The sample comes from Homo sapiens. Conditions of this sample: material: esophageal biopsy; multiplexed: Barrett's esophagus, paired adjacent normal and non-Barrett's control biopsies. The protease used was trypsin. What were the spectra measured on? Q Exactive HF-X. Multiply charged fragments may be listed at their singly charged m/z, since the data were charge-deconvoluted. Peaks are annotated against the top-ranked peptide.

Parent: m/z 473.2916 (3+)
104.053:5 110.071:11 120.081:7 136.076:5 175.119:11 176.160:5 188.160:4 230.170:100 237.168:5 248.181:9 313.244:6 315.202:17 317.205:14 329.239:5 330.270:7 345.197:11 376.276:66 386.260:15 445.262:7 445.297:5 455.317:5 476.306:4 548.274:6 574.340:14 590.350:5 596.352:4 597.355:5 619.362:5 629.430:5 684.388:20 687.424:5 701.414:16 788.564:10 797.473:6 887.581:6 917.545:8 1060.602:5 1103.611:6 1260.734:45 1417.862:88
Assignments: y1 at 376.276 | y2 2+ at 237.168 | b1 at 317.205 | b4 at 701.414 | y2-H2O at 455.317 | b4-NH3 at 684.388 | b5-NH3 at 797.473 | prec at 1417.862 | imm M at 104.053 | whole tag at 230.170
Assignment: [TMT6plex]-SIRDLMPK[TMT6plex]
Conf.: very strong, 98%
Monoisotopic mass: 1416.8529 Da
Precursor error: +0.1 ppm
Matched intensity: 56%
Bond coverage: 4 of 7
Protein: Dynamin-2 (DNM2, P50570)
Taxon: Homo sapiens
Observed mass: 1416.853 Da